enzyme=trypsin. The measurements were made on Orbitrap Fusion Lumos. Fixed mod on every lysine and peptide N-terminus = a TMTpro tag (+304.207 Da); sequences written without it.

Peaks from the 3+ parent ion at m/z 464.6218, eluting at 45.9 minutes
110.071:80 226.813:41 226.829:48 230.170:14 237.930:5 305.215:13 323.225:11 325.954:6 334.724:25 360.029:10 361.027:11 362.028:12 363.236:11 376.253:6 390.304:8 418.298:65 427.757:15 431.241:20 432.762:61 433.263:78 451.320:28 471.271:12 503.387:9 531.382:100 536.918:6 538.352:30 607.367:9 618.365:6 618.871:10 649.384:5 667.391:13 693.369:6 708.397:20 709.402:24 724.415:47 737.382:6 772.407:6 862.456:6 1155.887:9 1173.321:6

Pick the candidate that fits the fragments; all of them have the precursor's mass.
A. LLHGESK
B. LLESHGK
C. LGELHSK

Pick A, LLHGESK.

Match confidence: 99%
What each peak is:
110.071 H immonium
305.215 tag ion
334.724 b3^2+
363.236 b4^2+
390.304 a1
418.298 b1
427.757 b5^2+
431.241 y5^2+
451.320 y1
471.271 b6^2+
503.387 a2
531.382 b2
538.352 y2
649.384 y3-H2O
667.391 y3
724.415 y4